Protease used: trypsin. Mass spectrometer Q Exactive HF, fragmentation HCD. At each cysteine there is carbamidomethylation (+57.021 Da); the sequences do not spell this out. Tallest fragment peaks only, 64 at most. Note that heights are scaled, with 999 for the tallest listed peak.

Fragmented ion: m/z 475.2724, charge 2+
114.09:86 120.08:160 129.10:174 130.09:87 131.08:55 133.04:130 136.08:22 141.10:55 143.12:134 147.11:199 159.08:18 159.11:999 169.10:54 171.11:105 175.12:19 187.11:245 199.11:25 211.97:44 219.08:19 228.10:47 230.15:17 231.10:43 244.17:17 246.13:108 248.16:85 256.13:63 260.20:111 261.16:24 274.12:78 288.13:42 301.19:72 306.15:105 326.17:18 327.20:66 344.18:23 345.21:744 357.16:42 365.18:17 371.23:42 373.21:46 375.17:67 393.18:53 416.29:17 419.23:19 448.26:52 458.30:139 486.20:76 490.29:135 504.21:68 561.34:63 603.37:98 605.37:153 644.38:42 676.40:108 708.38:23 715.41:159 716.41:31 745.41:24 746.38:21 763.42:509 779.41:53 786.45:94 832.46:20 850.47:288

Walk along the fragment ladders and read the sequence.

Charge 2+ and m/z 475.2724 put the neutral mass of the precursor at 948.530 Da.

y series | from C-terminus | start H2O + H+ (19.018):
y1 147.11: +128.09 = K
y2 248.16: +101.05 = T
y3 345.21: +97.05 = P
y4 458.30: +113.09 = L/I
y5 605.37: +147.07 = F
y6 676.40: +71.03 = A
y8 850.47: +174.07 = perhaps S + S
End of the y ladder to MH+: 99.07 = V

That gives V{174.07}AFLPTK; these steps do not settle the rest. L = Leu or Ile.

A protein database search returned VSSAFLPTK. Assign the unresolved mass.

174.07 Da is SS, whose residues add up to 174.064.
Calculated mass 948.528 Da; observed 948.530 Da.

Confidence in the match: almost certain
Annotated peaks:
- 120.08: imm. F
- 129.10: y1-H2O
- 130.09: y1-NH3
- 131.08: SA-CO internal
- 147.11: y1
- 159.08: SA internal
- 159.11: a2
- 169.10: b2-H2O
- 171.11: PT-CO internal
- 187.11: b2
- 199.11: PT internal
- 230.15: y2-H2O
- 248.16: y2
- 256.13: b3-H2O
- 261.16: FL internal
- 288.13: SAF-H2O internal
- 306.15: SAF internal
- 327.20: y3-H2O
- 345.21: y3
- 373.21: y7-H2O^2
- 393.18: SSAF internal
- 419.23: SAFL internal
- 458.30: y4
- 605.37: y5
- 676.40: y6
- 832.46: y8-H2O
- 850.47: y8